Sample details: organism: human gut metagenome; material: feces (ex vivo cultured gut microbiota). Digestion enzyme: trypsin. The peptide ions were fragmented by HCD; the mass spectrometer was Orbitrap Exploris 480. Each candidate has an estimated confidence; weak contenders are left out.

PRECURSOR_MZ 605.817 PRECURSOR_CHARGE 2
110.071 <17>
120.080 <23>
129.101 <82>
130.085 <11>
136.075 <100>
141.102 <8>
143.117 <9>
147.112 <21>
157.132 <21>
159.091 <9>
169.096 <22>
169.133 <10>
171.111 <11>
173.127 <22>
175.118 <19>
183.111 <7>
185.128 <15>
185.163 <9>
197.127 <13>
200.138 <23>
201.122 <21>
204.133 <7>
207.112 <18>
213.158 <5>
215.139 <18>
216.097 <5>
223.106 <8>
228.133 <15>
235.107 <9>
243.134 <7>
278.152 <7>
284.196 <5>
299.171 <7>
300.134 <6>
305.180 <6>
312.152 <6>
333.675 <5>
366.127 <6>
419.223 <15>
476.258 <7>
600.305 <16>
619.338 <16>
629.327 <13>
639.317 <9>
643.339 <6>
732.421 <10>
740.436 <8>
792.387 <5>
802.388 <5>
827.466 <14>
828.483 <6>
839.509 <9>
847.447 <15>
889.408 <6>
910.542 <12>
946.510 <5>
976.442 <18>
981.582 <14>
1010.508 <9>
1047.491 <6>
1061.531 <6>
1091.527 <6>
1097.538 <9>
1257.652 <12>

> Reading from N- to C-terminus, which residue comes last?
Lysine (K)

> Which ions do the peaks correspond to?
  129.101 y1-H2O
  130.085 y1-NH3
  136.075 Imm-Y
  147.112 y1
  173.127 a2
  183.111 b2-H2O
  201.122 b2
  204.133 y2
  305.180 y3
  366.127 internal SYD
  419.223 y4
  619.338 y6
  732.421 y7
  847.447 y8
  1010.508 y9
  1047.491 b10-NH3
  1097.538 y10

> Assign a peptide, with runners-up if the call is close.
LSYDLSINTGK (99%)
Looks chimeric with: KMPAMPVDAFKPQAER, 3+, precursor 605.98. Ions: y1 175.118, y5 600.305, y8 946.510, y9 1061.531, y11 1257.652